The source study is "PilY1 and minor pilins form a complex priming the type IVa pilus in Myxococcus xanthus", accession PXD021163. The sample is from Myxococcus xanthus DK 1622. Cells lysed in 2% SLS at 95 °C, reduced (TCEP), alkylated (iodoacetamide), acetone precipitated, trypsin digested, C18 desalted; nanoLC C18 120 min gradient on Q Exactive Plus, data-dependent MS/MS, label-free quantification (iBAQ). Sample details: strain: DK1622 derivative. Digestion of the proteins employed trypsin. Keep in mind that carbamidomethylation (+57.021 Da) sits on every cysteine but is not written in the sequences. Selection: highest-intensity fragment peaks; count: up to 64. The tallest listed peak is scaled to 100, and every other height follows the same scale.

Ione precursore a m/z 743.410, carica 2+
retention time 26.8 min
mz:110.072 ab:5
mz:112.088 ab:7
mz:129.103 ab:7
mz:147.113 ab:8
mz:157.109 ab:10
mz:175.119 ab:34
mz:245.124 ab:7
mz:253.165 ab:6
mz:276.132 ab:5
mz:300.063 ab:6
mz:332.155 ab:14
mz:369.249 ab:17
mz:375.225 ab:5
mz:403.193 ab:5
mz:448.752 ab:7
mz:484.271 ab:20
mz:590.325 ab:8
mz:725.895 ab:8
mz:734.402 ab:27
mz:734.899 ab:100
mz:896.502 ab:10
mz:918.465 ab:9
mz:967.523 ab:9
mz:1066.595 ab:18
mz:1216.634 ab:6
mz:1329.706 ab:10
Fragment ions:
  175.119 y1 +R
  590.325 y6
  918.465 y9 +AQE
  1216.634 y12 +QAV
  1329.706 y13 +L
  896.502 b8
  448.752 b8²⁺
  967.523 b9 +A
  484.271 b9²⁺
  1066.595 b10 +V
  157.109 y1-H2O
  245.124 y2-NH3
  332.155 y3-NH3
  403.193 y4-NH3
  253.165 b2-NH3
  375.225 b7-H2O²⁺
  734.402 precursor-H2O²⁺
  734.899 precursor-NH3²⁺
  112.088 immonium R-NH3
Hits:
1) RLQAVAQEAVASSR: near certain
Modified residues: none; Calculated mass: 1484.8059 Da; Bonds covered: 7 of 13; Protein's organism: Myxococcus xanthus; Neutral mass: 1484.805 Da; Order taken from the database: Q3-V5, A6-E8, A11-S13